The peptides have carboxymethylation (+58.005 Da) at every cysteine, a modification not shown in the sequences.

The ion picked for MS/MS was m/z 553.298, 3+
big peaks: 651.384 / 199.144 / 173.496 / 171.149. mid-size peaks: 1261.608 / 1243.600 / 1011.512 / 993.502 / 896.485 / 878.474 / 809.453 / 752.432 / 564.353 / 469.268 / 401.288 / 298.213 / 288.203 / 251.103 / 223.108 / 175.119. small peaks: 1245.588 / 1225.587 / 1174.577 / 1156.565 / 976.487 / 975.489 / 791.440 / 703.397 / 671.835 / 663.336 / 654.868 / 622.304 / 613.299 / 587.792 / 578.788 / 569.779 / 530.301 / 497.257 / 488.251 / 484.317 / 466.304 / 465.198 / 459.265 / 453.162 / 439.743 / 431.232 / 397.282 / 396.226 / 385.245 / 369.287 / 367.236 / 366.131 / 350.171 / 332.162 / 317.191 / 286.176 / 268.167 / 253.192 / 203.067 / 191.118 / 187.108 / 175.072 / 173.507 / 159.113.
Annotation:
int. VS-CO: 159.113
a2: 171.149
int. N[Deamidated]S-CO: 175.072
y1: 175.119
int. VS: 187.108
b2: 199.144
int. N[Deamidated]S: 203.067
int. SY-CO: 223.108
int. SY: 251.103
int. VVS-H2O: 268.167
int. VVS: 286.176
y2: 288.203
b3: 298.213
y5-H2O(2+): 317.191
int. VSY-H2O: 332.162
int. VSY: 350.171
int. SYN[Deamidated]: 366.131
a4: 369.287
int. VVVS: 385.245
y7-H2O(2+): 396.226
b4: 397.282
y3: 401.288
y8-H2O(2+): 439.743
int. SYN[Deamidated]S: 453.162
int. VSYN[Deamidated]: 465.198
b5-H2O: 466.304
b5: 484.317
y9-H2O(2+): 497.257
y4: 564.353
y10-H2O(2+): 578.788
y10(2+): 587.792
y11-H2O(2+): 622.304
y5: 651.384
y12-H2O(2+): 671.835
y6: 752.432
y7-H2O: 791.440
y7: 809.453
y8-H2O: 878.474
y8: 896.485
y9-H2O: 993.502
y9: 1011.512
y10-H2O: 1156.565
y10: 1174.577
y11-H2O: 1243.600
y11: 1261.608
Top hit: VVVVSYN[Deamidated]SGTSYLIR
Conf.: near certain
PTMs: deamidation on N7
Formula: C75H120N18O24
Calculated mass: 1656.8723 Da
Share of listed intensity explained: 83%
Bond coverage: 13 of 14
Observed mass: 1656.872 Da

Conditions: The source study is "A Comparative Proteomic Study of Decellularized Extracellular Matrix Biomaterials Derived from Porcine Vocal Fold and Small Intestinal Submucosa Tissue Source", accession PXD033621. The sample comes from Sus scrofa. Proteolytic enzyme: trypsin. Instrument of acquisition: Orbitrap Fusion.